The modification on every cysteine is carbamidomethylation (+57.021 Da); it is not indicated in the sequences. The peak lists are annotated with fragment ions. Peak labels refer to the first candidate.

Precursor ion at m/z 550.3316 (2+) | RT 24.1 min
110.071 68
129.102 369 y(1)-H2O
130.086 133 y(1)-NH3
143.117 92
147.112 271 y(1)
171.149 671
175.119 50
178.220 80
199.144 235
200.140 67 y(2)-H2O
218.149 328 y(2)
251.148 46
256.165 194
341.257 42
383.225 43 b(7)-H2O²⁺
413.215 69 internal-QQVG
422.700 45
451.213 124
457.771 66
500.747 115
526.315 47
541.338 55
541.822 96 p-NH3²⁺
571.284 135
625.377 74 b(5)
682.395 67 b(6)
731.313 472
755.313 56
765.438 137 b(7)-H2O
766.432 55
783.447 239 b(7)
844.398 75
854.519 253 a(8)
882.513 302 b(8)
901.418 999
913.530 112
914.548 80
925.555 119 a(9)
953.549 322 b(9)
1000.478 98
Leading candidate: RLQQVGTVAK (99%)
Molecular formula: C47H86N16O14
Calculated mass: 1098.6509 Da
Precursor error: -2.1 ppm
Bonds covered: 5 of 9
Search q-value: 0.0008
From protein: Mitochondrial amidoxime reducing component 2 (MTARC2, Q969Z3)
Location: 50-59
Observed mass: 1098.649 Da
Order not shown by the fragments: R1-V5

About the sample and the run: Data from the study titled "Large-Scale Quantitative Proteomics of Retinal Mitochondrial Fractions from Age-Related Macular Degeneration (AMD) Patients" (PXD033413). Sample origin: Homo sapiens. Recorded for this sample: material: retinal pigment epithelium, organelle-enriched fraction; clinical group: early AMD (Minnesota Grading System stage 2). For digestion, trypsin was used. Mass spectrometer used: Orbitrap Fusion Lumos.